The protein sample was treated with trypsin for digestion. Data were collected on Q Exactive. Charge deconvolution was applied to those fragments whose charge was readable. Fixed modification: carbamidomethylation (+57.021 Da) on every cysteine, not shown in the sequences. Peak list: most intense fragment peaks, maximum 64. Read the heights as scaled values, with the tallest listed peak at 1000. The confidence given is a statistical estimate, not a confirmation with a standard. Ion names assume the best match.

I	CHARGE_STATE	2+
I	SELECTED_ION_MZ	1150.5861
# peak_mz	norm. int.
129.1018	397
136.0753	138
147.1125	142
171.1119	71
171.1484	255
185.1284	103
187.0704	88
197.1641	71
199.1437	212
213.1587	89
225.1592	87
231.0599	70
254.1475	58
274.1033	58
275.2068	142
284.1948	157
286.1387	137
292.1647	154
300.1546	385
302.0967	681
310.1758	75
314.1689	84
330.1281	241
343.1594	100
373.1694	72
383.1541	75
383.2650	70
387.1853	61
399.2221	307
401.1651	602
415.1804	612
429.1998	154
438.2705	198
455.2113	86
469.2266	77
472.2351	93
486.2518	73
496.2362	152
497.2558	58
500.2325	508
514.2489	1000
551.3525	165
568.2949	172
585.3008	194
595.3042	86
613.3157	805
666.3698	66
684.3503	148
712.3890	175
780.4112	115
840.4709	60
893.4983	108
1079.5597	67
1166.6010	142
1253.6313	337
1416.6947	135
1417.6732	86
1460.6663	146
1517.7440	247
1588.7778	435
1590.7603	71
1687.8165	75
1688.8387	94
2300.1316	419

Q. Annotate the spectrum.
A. 147.1125: y1+ | 275.2068: y2+ | 438.2705: y3+ | 551.3525: y4+ | 666.3698: y5+ | 780.4112: y6+ | 893.4983: y7+ | 1079.5597: y9+ | 1166.6010: y10+ | 1253.6313: y11+ | 1416.6947: y12+ | 1517.7440: y13+ | 1588.7778: y14+ | 199.1437: b2+ | 314.1689: b3+ | 429.1998: b4+ | 500.2325: b5+ | 613.3157: b6+ | 712.3890: b7+ | 129.1018: y1-H2O+ | 595.3042: b6-H2O+ | 171.1484: a2+ | 472.2351: a5+ | 274.1033: int. SGE | 284.1948: int. ALV | 300.1546: int. DAL | 302.0967: int. DDA | 330.1281: int. VDD | 343.1594: int. IND | 387.1853: int. SGEI | 399.2221: int. DALV | 401.1651: int. VDDA | 415.1804: int. DDAL | 136.0753: imm. Y

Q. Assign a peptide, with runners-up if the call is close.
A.
1. VVDDALVATYSSGEINDIYKK, 99%

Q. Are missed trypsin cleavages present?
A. Number missed: 1, directly after K20.